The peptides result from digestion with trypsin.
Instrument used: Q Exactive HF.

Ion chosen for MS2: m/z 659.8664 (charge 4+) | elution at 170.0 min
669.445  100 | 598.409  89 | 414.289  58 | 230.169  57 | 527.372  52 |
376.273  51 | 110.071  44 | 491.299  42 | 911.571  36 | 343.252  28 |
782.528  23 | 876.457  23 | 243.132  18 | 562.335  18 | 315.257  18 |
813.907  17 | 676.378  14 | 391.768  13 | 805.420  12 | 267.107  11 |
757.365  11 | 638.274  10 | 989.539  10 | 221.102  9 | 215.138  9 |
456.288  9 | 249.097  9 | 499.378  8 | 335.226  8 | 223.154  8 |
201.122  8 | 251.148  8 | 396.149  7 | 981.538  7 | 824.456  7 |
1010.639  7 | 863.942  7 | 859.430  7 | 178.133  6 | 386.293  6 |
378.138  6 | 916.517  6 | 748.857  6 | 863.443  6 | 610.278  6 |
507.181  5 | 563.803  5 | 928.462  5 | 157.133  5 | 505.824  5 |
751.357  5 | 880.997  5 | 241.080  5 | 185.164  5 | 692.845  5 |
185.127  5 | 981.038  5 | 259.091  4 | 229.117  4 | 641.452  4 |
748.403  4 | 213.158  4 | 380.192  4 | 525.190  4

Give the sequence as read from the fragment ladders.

Precursor record: m/z 659.8664 | charge 4+ | neutral mass 2635.436 Da.

Series: y; read from: C-terminus; start: water plus a proton (19.018):
y1 376.273: +357.255 = K(+229.16)
y2 491.299: +115.026 = D
y3 562.335: +71.036 = A
y4 676.378: +114.043 = N
y5 805.420: +129.042 = E
y6 876.457: +71.037 = A
y7 989.539: +113.082 = L/I
Final y -> MH+: 1646.90 = residues not identified by this step

b series, N-terminal residue first, counted from a proton (1.007):
b1 343.252: +342.245 = L/I with the terminal +229.16
b2 414.289: +71.037 = A
b3 527.372: +113.083 = L/I
b4 598.409: +71.037 = A
b5 669.445: +71.036 = A
b6 782.528: +113.083 = L/I
b7 911.571: +129.043 = E
b8 1010.639: +99.068 = V

From b 1010.639, y 989.539 and the neutral mass: 637.27 = residues not identified by this step

These steps get as far as [+229.1629]-LALAALEV{637.27}LAENADK[+229.1629], leaving the gaps open. Each L may be isoleucine.

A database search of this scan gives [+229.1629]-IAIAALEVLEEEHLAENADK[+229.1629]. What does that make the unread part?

LEEEH accounts for the 637.27 gap (calc. 637.271).
Calculated mass 2635.447 Da; observed 2635.436 Da.

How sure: confident
Assigned peaks: Imm-H at 110.071, internal AI-CO at 157.133, internal AI at 185.127, internal VL-CO at 185.164, internal EV-CO at 201.122, internal VL at 213.158, internal LE-CO at 215.138, internal HL-CO at 223.154, internal EV at 229.117, cleaved tag at 230.169, internal EE-H2O at 241.080, internal LE at 243.132, internal EH-H2O at 249.097, internal HL at 251.148, internal EE at 259.091, internal EH at 267.107, a1 at 315.257, b1 at 343.252, y1 at 376.273, internal EEH-H2O at 378.138, internal EHL at 380.192, a2 at 386.293, internal EEH at 396.149, b2 at 414.289, y2 at 491.299, a3 at 499.378, internal EEEH at 525.190, b3 at 527.372, y3 at 562.335, y8 2+ at 563.803, b4 at 598.409, a5 at 641.452, b5 at 669.445, y4 at 676.378, y10 2+ at 692.845, y11-NH3 2+ at 748.857, y11 2+ at 757.365, b6 at 782.528, y5 at 805.420, y12 2+ at 813.907, b13 2+ at 824.456, y6-NH3 at 859.430, y13 2+ at 863.443, y13 2+ iso1 at 863.942, y6 at 876.457, b14 2+ at 880.997, b7 at 911.571, b15 2+ at 916.517, b16 2+ at 981.038, b16 2+ iso1 at 981.538, y7 at 989.539, b8 at 1010.639